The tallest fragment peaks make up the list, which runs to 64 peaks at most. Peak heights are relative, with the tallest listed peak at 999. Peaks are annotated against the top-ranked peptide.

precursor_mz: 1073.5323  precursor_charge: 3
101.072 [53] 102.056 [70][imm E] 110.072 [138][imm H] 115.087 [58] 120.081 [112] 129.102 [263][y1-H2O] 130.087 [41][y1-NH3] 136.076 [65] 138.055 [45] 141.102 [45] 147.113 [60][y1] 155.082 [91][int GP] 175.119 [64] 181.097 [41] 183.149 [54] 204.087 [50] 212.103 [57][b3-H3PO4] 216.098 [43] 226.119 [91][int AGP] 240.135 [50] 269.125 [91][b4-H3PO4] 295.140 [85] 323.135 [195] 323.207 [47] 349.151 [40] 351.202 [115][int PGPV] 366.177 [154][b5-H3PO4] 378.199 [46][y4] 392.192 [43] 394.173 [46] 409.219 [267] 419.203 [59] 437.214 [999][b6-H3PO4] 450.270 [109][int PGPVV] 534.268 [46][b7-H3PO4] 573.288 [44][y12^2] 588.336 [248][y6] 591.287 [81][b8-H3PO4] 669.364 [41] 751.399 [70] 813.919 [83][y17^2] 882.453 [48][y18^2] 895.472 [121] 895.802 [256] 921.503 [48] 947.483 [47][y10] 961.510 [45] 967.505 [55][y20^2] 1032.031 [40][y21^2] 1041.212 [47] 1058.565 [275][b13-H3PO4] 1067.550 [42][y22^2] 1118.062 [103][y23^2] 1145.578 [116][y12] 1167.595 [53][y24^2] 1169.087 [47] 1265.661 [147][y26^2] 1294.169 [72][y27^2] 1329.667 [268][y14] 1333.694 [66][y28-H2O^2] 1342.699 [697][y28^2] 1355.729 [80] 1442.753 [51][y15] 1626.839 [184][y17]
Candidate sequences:
* AS(ph)AGPAPGPVVTAEGLHPSLPSPTGNSTPLGSSK: 99%
Molecular formula: C136H221N38O50P
Theoretical neutral mass: 3217.5656 Da
Precursor error: +2.9 ppm
Share of listed intensity explained: 70%
From protein: TBC1 domain family member 10B (TBC1D10B, Q4KMP7)
Location: 686-719
Taxon: Homo sapiens
Neutral mass: 3217.575 Da

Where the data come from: Sample species: Homo sapiens. Sample details: material: cultured cells (cell line). Spectra were acquired on Q Exactive HF.